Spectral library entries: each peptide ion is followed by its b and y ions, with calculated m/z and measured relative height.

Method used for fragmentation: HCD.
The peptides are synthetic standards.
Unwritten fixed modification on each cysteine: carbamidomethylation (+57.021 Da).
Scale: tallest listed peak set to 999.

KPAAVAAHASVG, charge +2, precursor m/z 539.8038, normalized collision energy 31
175.11 [90] y2 / 226.15 [140] b2 / 262.14 [50] y3 / 297.19 [50] b3 / 333.18 [40] y4
368.23 [40] b4 / 373.72 [579] b8^2 / 409.24 [579] b9^2 / 452.75 [999] b10^2 / 467.30 [60] b5
470.24 [90] y5 / 475.76 [250] y11^2 / 502.29 [250] b11^2 / 538.33 [30] b6 / 541.27 [60] y6
609.37 [190] b7 / 612.31 [90] y7 / 711.38 [80] y8 / 746.43 [140] b8 / 782.42 [80] y9
817.47 [80] b9 / 853.45 [170] y10 / 904.50 [30] b10 / 950.51 [320] y11

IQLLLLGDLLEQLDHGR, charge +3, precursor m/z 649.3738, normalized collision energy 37
175.12 [270] y1 / 232.14 [150] y2 / 242.15 [929] b2 / 355.23 [519] b3 / 369.20 [999] y3
468.32 [80] b4 / 484.23 [210] y4 / 540.79 [40] y9^2 / 597.31 [190] y5 / 626.82 [160] y11^2
683.36 [210] y12^2 / 725.37 [320] y6 / 739.90 [40] y13^2 / 796.44 [50] y14^2 / 854.41 [579] y7
967.50 [380] y8 / 1080.58 [180] y9 / 1195.61 [120] y10 / 1252.63 [689] y11 / 1365.71 [270] y12
1478.80 [70] y13

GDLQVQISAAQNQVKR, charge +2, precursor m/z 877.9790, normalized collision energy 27
175.12 [121] y1 / 286.14 [151] b3 / 303.21 [61] y2 / 402.28 [30] y3 / 414.20 [242] b4
513.27 [272] b5 / 530.34 [30] y4 / 621.85 [91] y11^2 / 641.33 [182] b6 / 644.38 [61] y5
671.38 [212] y12^2 / 735.41 [151] y13^2 / 754.41 [182] b7 / 772.44 [121] y6 / 791.95 [333] y14^2
841.44 [30] b8 / 843.48 [242] y7 / 914.52 [242] y8 / 1001.55 [999] y9 / 1114.63 [484] y10
1242.69 [726] y11 / 1341.76 [303] y12

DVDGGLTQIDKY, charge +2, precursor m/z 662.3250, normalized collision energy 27
182.08 [130] y1 / 215.10 [519] b2 / 310.18 [190] y2 / 330.13 [180] b3 / 387.15 [30] b4
425.20 [290] y3 / 444.17 [80] b5 / 538.29 [180] y4 / 555.28 [70] y10^2 / 557.26 [120] b6
604.81 [20] y11^2 / 658.30 [70] b7 / 666.35 [130] y5 / 767.39 [410] y6 / 786.36 [80] b8
880.48 [110] y7 / 899.45 [110] b9 / 937.50 [150] y8 / 994.52 [390] y9 / 1014.47 [60] b10
1109.55 [999] y10 / 1142.57 [20] b11

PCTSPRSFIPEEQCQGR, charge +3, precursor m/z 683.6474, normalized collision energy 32
175.12 [40] y1 / 232.14 [50] y2 / 258.09 [310] b2 / 359.14 [50] b3 / 360.20 [50] y3
393.68 [40] b7^2 / 446.17 [10] b4 / 467.22 [300] b8^2 / 502.22 [649] y8^2 / 520.23 [150] y4
523.76 [260] b9^2 / 558.76 [10] y9^2 / 572.28 [40] b10^2 / 636.81 [40] b11^2 / 648.29 [210] y5
701.33 [20] b12^2 / 777.33 [340] y6 / 786.36 [20] b7 / 802.39 [150] y13^2 / 845.90 [200] y14^2
896.43 [999] y15^2 / 906.37 [230] y7 / 933.42 [320] b8 / 976.44 [909] y16^2 / 1003.43 [929] y8
1046.51 [390] b9 / 1263.58 [10] y10

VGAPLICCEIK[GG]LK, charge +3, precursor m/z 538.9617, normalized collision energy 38
147.11 [290] y1 / 157.10 [989] b2 / 228.13 [210] b3 / 260.20 [290] y2 / 308.21 [10] y4^2
325.19 [150] b4 / 438.27 [450] b5 / 452.75 [10] y6^2 / 502.33 [999] y3 / 532.77 [80] y7^2
551.36 [110] b6 / 589.31 [20] y8^2 / 615.42 [509] y4 / 694.38 [100] y10^2 / 711.39 [10] b7
744.46 [250] y5 / 904.49 [350] y6 / 1064.52 [390] y7 / 1177.61 [200] y8 / 1290.69 [50] y9